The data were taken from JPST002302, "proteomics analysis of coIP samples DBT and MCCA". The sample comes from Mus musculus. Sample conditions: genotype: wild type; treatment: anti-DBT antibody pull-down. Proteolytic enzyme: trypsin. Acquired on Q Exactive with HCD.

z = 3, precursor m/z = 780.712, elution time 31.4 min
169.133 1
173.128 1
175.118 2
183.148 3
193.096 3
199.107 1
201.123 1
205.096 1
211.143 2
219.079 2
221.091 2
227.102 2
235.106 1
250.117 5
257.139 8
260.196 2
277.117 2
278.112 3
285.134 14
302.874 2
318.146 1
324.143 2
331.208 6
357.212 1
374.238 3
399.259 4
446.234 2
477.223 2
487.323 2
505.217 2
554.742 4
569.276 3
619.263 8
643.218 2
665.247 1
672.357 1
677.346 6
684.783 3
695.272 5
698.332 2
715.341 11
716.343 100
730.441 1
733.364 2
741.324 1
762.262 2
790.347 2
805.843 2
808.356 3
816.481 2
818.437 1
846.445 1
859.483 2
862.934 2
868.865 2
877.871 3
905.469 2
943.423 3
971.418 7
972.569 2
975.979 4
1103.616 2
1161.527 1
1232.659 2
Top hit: TREGNDLYHEMIESGVINLK with a sodium ion in place of a proton (+21.982 Da) (unlocalised)
Est. probability: 0.90
Protein: ATP synthase F(1) complex catalytic subunit beta, mitochondrial (Atp5f1b, P56480); Organism: Mus musculus
Fragment ions: {"y2": 260.196, "y3": 374.238, "y4": 487.323, "y7": 730.441, "y8": 859.483, "y9": 972.569, "y10": 1103.616, "y11": 1232.659, "b3++": 205.096, "b6": 695.272, "b7": 808.356, "b8": 971.418, "b9++": 554.742, "b10++": 619.263, "b11++": 684.783, "b12++": 741.324, "b13++": 805.843, "b15++": 877.871, "y3-NH3": 357.212, "b7-H2O": 790.347, "b15-H2O++": 868.865, "a8": 943.423}